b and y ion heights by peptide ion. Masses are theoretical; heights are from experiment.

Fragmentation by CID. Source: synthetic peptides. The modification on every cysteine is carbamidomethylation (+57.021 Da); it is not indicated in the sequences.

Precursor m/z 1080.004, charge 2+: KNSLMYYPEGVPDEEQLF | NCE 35
[1916.862,5] (y16)
[1880.837,5] (b16)
[1829.830,3] (y15)
[1752.779,31] (b15)
[1716.746,21] (y14)
[1623.736,25] (b14)
[1585.706,59] (y13)
[1494.693,27] (b13)
[1422.642,261] (y12)
[1379.666,7] (b12)
[1282.614,1000] (b11)
[1259.579,962] (y11)
[1183.545,36] (b10)
[1162.526,16] (y10)
[1126.524,106] (b9)
[1033.484,75] (y9)
[997.481,286] (b8)
[997.464,286] (b17++)
[976.462,34] (y8)
[940.922,92] (b16++)
[900.428,892] (b7)
[877.394,834] (y7)
[812.372,4] (b14++)
[780.341,3] (y6)
[737.365,234] (b6)
[690.337,2] (b12++)
[665.314,7] (y5)
[592.276,5] (b10++)
[574.302,49] (b5)
[536.271,6] (y4)
[443.261,13] (b4)
[407.229,12] (y3)
[330.177,2] (b3)

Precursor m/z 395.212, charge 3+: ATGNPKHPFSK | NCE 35
[840.473,8] (y7)
[706.363,9] (b7)
[615.325,25] (y5)
[569.304,15] (b6)
[556.796,332] (y10++)
[519.262,78] (b10++)
[506.272,1000] (y9++)
[478.266,424] (y4)
[477.761,44] (y8++)
[475.746,47] (b9++)
[420.740,91] (y7++)
[402.212,4] (b8++)
[381.213,153] (y3)
[372.214,66] (y6++)
[353.685,70] (b7++)
[344.156,62] (b4)
[308.166,32] (y5++)
[285.156,21] (b6++)
[239.637,216] (y4++)
[234.145,21] (y2)
[230.114,37] (b3)
[173.092,67] (b2)
[147.113,21] (y1)
[117.576,2] (y2++)

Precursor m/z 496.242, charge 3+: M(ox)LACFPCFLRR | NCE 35
[1156.499,1] (b9)
[1043.415,1] (b8)
[896.346,1] (b7)
[848.456,1] (y6)
[751.403,1] (y5)
[736.316,1] (b6)
[670.342,114] (y10++)
[656.804,3] (b10++)
[639.263,3] (b5)
[613.800,1000] (y9++)
[591.373,2] (y4)
[578.281,207] (y8++)
[498.266,3] (y7++)
[492.194,1] (b4)
[424.732,236] (y6++)
[376.205,5] (y5++)
[332.164,46] (b3)
[331.220,3] (y2)
[296.190,1] (y4++)
[261.127,70] (b2)
[222.656,1] (y3++)
[175.119,4] (y1)
[166.114,1] (y2++)

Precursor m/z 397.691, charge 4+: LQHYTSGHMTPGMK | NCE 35
[1055.473,1] (b9)
[945.428,2] (y9)
[924.432,5] (b8)
[858.396,2] (y8)
[801.375,4] (y7)
[787.373,11] (b7)
[730.352,2] (b6)
[721.321,3] (b13++)
[673.803,4] (y12++)
[664.316,118] (y6)
[655.801,441] (b12++)
[643.320,14] (b5)
[627.290,3] (b11++)
[605.273,169] (y11++)
[578.764,132] (b10++)
[542.272,18] (b4)
[533.275,210] (y5)
[528.240,136] (b9++)
[523.742,397] (y10++)
[492.224,354] (y13+++)
[481.217,484] (b13+++)
[473.218,552] (y9++)
[462.720,676] (b8++)
[449.538,396] (y12+++)
[437.536,49] (b12+++)
[432.228,901] (y4)
[429.702,61] (y8++)
[418.529,11] (b11+++)
[403.851,32] (y11+++)
[401.191,37] (y7++)
[386.178,1000] (b10+++)
[379.209,315] (b3)
[365.680,69] (b6++)
[352.496,103] (b9+++)
[349.497,36] (y10+++)
[335.175,74] (y3)
[332.661,142] (y6++)
[322.164,143] (b5++)
[308.816,192] (b8+++)
[286.804,12] (y8+++)
[278.153,23] (y2)
[271.640,40] (b4++)
[267.141,42] (y5++)
[242.150,58] (b2)
[216.617,163] (y4++)
[190.108,26] (b3++)
[168.091,1] (y3++)
[147.113,73] (y1)

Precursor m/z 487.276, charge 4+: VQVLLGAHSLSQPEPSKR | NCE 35
[1233.695,10] (b12)
[1128.601,1] (y10)
[1105.636,7] (b11)
[1041.569,1] (y9)
[1018.604,11] (b10)
[928.485,4] (y8)
[905.520,4] (b9)
[841.453,3] (y7)
[818.488,3] (b8)
[810.447,94] (y15++)
[753.905,760] (y14++)
[730.399,17] (b14++)
[713.394,254] (y6)
[697.363,278] (y13++)
[681.429,35] (b7)
[668.852,51] (y12++)
[665.878,20] (b13++)
[633.333,65] (y11++)
[617.351,342] (b12++)
[616.343,615] (y17+++)
[616.341,615] (y5)
[610.392,939] (b6)
[591.328,38] (b17+++)
[573.656,20] (y16+++)
[564.804,154] (y10++)
[553.371,113] (b5)
[553.322,113] (b11++)
[521.288,41] (y9++)
[509.806,30] (b10++)
[465.244,451] (y13+++)
[453.264,38] (b9++)
[446.237,47] (y12+++)
[440.287,67] (b4)
[409.748,45] (b8++)
[390.246,32] (y3)
[357.201,231] (y6++)
[327.203,283] (b3)
[310.166,20] (y8+++)
[308.674,2] (y5++)
[303.214,21] (y2)
[281.156,18] (y7+++)
[244.153,102] (y4++)
[238.470,3] (y6+++)
[228.134,1000] (b2)
[206.119,1] (y5+++)
[175.119,106] (y1)
[163.104,1] (y4+++)
[152.111,42] (y2++)

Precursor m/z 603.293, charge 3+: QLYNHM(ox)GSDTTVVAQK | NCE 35
[1363.595,1] (b12)
[1264.526,1] (b11)
[1163.479,1] (b10)
[1152.557,19] (y11)
[1005.521,170] (y10)
[948.500,52] (y9)
[947.404,4] (b8)
[861.468,216] (y8)
[840.406,65] (y15++)
[831.383,42] (b15++)
[803.350,12] (b6)
[783.865,1000] (y14++)
[767.354,23] (b14++)
[746.441,362] (y7)
[731.835,40] (b13++)
[702.333,236] (y13++)
[682.301,48] (b12++)
[656.315,64] (b5)
[645.393,603] (y6)
[645.311,603] (y12++)
[632.767,104] (b11++)
[582.243,148] (b10++)
[576.782,766] (y11++)
[544.345,571] (y5)
[531.719,116] (b9++)
[519.256,14] (b4)
[503.264,30] (y10++)
[474.753,49] (y9++)
[474.206,41] (b8++)
[445.277,600] (y4)
[431.237,20] (y8++)
[430.690,14] (b7++)
[405.213,14] (b3)
[402.179,52] (b6++)
[373.724,51] (y7++)
[346.208,243] (y3)
[323.200,46] (y6++)
[275.171,34] (y2)
[272.676,40] (y5++)
[242.150,63] (b2)

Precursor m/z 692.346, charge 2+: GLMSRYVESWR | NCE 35
[1326.662,2] (y10)
[1209.572,205] (b10)
[1082.538,10] (y8)
[1023.493,245] (b9)
[995.506,25] (y7)
[936.461,1000] (b8)
[839.405,422] (y6)
[807.418,190] (b7)
[708.350,51] (b6)
[676.341,198] (y5)
[663.835,542] (y10++)
[607.293,43] (y9++)
[605.290,12] (b10++)
[577.273,178] (y4)
[545.286,168] (b5)
[541.773,40] (y8++)
[512.250,12] (b9++)
[498.257,59] (y7++)
[468.734,12] (b8++)
[448.230,845] (y3)
[420.206,4] (y6++)
[404.213,4] (b7++)
[389.185,28] (b4)
[361.198,65] (y2)
[338.674,1] (y5++)
[302.153,15] (b3)
[273.147,2] (b5++)

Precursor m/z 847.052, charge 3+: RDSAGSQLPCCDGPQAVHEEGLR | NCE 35
[1799.780,17] (b17)
[1724.748,37] (y15)
[1629.674,14] (b15)
[1627.695,12] (y14)
[1501.616,24] (b14)
[1467.665,20] (y13)
[1404.563,49] (b13)
[1347.542,284] (b12)
[1307.634,16] (y12)
[1192.607,134] (y11)
[1192.024,17] (y22++)
[1183.018,128] (b22++)
[1135.585,103] (y10)
[1134.510,77] (y21++)
[1126.476,29] (b21++)
[1097.966,83] (b20++)
[1090.994,44] (y20++)
[1072.484,79] (b10)
[1055.476,6] (y19++)
[1038.533,59] (y9)
[1026.965,75] (y18++)
[983.449,42] (y17++)
[968.923,56] (b18++)
[919.420,134] (y16++)
[912.453,52] (b9)
[910.474,160] (y8)
[900.394,103] (b17++)
[862.878,224] (y15++)
[850.859,3] (b16++)
[839.437,229] (y7)
[815.401,1000] (b8)
[815.341,1000] (b15++)
[814.351,519] (y14++)
[751.312,131] (b14++)
[740.369,578] (y6)
[734.336,116] (y13++)
[702.317,286] (b7)
[674.274,125] (b12++)
[654.321,39] (y12++)
[603.310,146] (y5)
[596.807,515] (y11++)
[574.258,88] (b6)
[568.296,131] (y10++)
[519.770,45] (y9++)
[487.226,78] (b5)
[474.267,97] (y4)
[430.204,42] (b4)
[420.222,29] (y7++)
[408.204,98] (b8++)
[370.688,68] (y6++)
[345.224,69] (y3)
[302.158,42] (y5++)
[272.135,15] (b2)
[244.117,15] (b5++)

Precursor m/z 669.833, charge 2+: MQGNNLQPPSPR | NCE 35
[1207.618,1] (y11)
[1164.547,7] (b11)
[1079.559,102] (y10)
[1067.494,32] (b10)
[1022.538,13] (y9)
[980.462,16] (b9)
[908.495,26] (y8)
[883.409,10] (b8)
[794.452,56] (y7)
[786.356,277] (b7)
[681.368,90] (y6)
[658.298,43] (b6)
[604.313,36] (y11++)
[553.309,1000] (y5)
[545.214,32] (b5)
[540.283,15] (y10++)
[456.257,21] (y4)
[431.171,9] (b4)
[359.204,21] (y3)
[341.188,5] (y6++)
[317.128,7] (b3)
[272.172,51] (y2)
[260.106,20] (b2)

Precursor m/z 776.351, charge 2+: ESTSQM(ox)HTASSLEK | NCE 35
[1405.590,58] (b13)
[1234.573,49] (y11)
[1147.541,93] (y10)
[1076.431,117] (b10)
[1019.483,456] (y9)
[918.362,53] (b8)
[872.447,441] (y8)
[817.315,36] (b7)
[735.388,1000] (y7)
[680.256,530] (b6)
[634.341,293] (y6)
[563.304,150] (y5)
[476.271,290] (y4)
[389.239,67] (y3)
[276.155,45] (y2)

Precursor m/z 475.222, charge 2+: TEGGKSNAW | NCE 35
[848.390,10] (y8)
[745.348,325] (b8)
[719.347,1000] (y7)
[674.310,35] (b7)
[662.326,45] (y6)
[605.304,14] (y5)
[560.267,13] (b6)
[477.209,1] (y4)
[390.177,10] (y3)
[373.177,19] (b8++)
[360.177,4] (y7++)
[345.140,16] (b4)
[337.659,5] (b7++)
[303.156,2] (y5++)
[288.119,27] (b3)
[280.637,2] (b6++)
[276.134,44] (y2)
[237.121,8] (b5++)
[231.098,425] (b2)
[205.097,193] (y1)

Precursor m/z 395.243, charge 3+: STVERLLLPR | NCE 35
[1096.684,1] (y9)
[912.551,1] (b8)
[799.467,8] (b7)
[686.383,29] (b6)
[611.424,10] (y5)
[573.299,12] (b5)
[548.846,51] (y9++)
[505.306,1] (b9++)
[498.340,1000] (y4)
[498.322,1000] (y8++)
[456.779,29] (b8++)
[448.787,165] (y7++)
[417.198,3] (b4)
[400.237,9] (b7++)
[385.256,164] (y3)
[384.266,32] (y6++)
[343.695,34] (b6++)
[306.216,3] (y5++)
[288.155,7] (b3)
[287.153,6] (b5++)
[272.172,71] (y2)
[249.674,10] (y4++)
[193.132,5] (y3++)
[189.087,169] (b2)
[175.119,2] (y1)
[136.589,2] (y2++)

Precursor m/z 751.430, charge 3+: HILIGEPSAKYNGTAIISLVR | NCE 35
[1589.901,1] (y15)
[1405.816,4] (y13)
[1334.779,4] (y12)
[1323.706,2] (b12)
[1209.663,4] (b11)
[1206.684,46] (y11)
[1058.112,119] (y20++)
[1046.599,46] (b10)
[1043.621,49] (y10)
[1001.570,1000] (y19++)
[990.052,45] (b19++)
[945.028,98] (y18++)
[933.510,27] (b18++)
[929.578,85] (y9)
[918.504,58] (b9)
[889.994,121] (b17++)
[888.486,294] (y17++)
[872.556,37] (y8)
[859.975,35] (y16++)
[847.467,54] (b8)
[833.452,41] (b16++)
[795.454,222] (y15++)
[776.910,26] (b15++)
[771.509,51] (y7)
[741.391,40] (b14++)
[703.412,32] (y13++)
[700.472,70] (y6)
[690.867,31] (b13++)
[667.893,41] (y12++)
[663.382,177] (b6)
[662.356,33] (b12++)
[605.335,27] (b11++)
[587.388,90] (y5)
[534.340,23] (b5)
[523.803,10] (b10++)
[522.314,11] (y10++)
[477.318,57] (b4)
[474.303,45] (y4)
[465.293,9] (y9++)
[436.782,4] (y8++)
[424.237,4] (b8++)
[387.271,6] (y3)
[386.258,6] (y7++)
[364.234,49] (b3)
[332.195,4] (b6++)
[294.197,6] (y5++)
[274.187,11] (y2)
[251.150,105] (b2)
[239.163,1] (b4++)